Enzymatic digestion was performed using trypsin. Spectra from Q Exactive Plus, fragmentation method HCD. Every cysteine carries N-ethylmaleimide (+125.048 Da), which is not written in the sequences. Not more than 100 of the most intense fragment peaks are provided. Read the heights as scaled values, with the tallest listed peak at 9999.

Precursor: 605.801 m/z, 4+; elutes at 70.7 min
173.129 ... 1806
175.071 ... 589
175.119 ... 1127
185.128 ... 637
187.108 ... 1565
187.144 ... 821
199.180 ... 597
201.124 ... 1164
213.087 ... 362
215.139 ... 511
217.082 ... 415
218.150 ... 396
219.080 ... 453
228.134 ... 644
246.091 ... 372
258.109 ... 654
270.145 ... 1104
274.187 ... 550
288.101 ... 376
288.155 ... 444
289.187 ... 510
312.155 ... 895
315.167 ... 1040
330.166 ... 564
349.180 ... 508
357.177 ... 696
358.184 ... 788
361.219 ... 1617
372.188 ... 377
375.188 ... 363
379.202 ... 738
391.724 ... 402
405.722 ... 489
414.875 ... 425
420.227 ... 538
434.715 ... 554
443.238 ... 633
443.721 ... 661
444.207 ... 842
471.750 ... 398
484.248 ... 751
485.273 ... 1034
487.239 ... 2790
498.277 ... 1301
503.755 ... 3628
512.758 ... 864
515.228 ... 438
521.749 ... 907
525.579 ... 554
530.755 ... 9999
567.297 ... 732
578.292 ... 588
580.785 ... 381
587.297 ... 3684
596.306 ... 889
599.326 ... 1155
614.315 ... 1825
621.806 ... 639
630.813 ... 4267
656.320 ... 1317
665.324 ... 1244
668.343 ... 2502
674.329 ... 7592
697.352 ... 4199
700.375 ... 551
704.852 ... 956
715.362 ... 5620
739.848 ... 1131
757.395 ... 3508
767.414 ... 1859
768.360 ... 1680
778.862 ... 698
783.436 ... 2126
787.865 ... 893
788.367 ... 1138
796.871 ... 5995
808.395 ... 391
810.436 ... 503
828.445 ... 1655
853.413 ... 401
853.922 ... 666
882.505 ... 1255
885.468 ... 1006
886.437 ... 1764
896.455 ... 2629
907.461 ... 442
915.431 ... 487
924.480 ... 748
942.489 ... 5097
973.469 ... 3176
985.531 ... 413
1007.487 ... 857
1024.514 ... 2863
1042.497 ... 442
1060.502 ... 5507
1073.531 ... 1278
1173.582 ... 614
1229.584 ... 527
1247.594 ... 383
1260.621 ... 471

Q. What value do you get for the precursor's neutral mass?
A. That works out to 2419.175 Da: (m/z − 1.00728) × 4.

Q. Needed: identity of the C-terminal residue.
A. Arginine (R)

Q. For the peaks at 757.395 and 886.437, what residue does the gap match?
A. The match is glutamate (E): gap 129.042, residue mass 129.043.

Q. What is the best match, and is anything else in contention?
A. KENLETLGGMSSISSEGTTHSVR
Chance of being right: 0.99

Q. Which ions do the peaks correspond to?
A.
175.119	y1
274.187	y2
361.219	y3
498.277	y4
599.326	y5
700.375	y6
757.395	y7
379.202	y7²⁺
886.437	y8
443.721	y8²⁺
973.469	y9
487.239	y9²⁺
1060.502	y10
530.755	y10²⁺
1173.582	y11
587.297	y11²⁺
1260.621	y12
630.813	y12²⁺
674.329	y13²⁺
739.848	y14²⁺
768.360	y15²⁺
796.871	y16²⁺
853.413	y17²⁺
372.188	b3
485.273	b4
614.315	b5
715.362	b6
358.184	b6²⁺
828.445	b7
885.468	b8
443.238	b8²⁺
942.489	b9
471.750	b9²⁺
1073.531	b10
580.785	b11²⁺
1247.594	b12
434.715	y8-H2O²⁺
1042.497	y10-H2O
521.749	y10-H2O²⁺
578.292	y11-H2O²⁺
621.806	y12-H2O²⁺
665.324	y13-H2O²⁺
787.865	y16-H2O²⁺
596.306	b5-H2O
697.352	b6-H2O
349.180	b6-H2O²⁺
810.436	b7-H2O
405.722	b7-H2O²⁺
924.480	b9-H2O
1229.584	b12-H2O
173.129	int. SI-CO
175.071	int. SS
187.108	int. SV
187.144	int. TL-CO
201.124	int. SI
215.139	int. TL
217.082	int. SE
219.080	int. MS
228.134	int. NL
246.091	int. GGM
270.145	int. SSI-H2O
288.155	int. SSI
357.177	int. ENL
375.188	int. SSIS
788.367	y16-H2O²⁺ iso1
853.922	y17²⁺ iso1

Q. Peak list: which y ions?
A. y1, y2, y3, y4, y5, y6, y7, y8, y9, y10, y11, y12, y13, y14, y15, y16 and y17.

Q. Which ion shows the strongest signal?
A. The peak at m/z 530.755 is the ion y10²⁺, which here means the last 10 residues (SSEGTTHSVR), charge 2+.